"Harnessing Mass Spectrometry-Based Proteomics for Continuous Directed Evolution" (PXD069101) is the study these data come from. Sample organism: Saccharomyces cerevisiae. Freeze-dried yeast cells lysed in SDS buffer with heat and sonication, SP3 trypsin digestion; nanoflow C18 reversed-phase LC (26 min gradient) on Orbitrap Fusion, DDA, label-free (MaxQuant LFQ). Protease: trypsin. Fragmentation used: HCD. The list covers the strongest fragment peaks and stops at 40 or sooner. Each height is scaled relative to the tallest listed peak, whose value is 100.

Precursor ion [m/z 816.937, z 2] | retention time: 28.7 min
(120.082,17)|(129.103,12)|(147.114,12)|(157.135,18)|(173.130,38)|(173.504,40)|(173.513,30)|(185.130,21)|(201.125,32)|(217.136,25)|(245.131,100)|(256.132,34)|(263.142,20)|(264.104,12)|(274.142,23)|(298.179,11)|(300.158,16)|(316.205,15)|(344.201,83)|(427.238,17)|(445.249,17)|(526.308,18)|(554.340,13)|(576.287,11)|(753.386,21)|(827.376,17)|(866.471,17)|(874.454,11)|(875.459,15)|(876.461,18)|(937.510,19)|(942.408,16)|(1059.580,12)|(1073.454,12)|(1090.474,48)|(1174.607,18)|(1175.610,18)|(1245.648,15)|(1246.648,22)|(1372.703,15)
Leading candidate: SLEGAVSLPVSLTTAGM
Assignment confidence: doubtful
Observed mass: 1631.859 Da
Fragment assignments:
| m/z | ion |
|---|---|
| 173.13 | a2 |
| 201.13 | b2 |
| 1246.65 | y13 |
| 876.46 | y9 |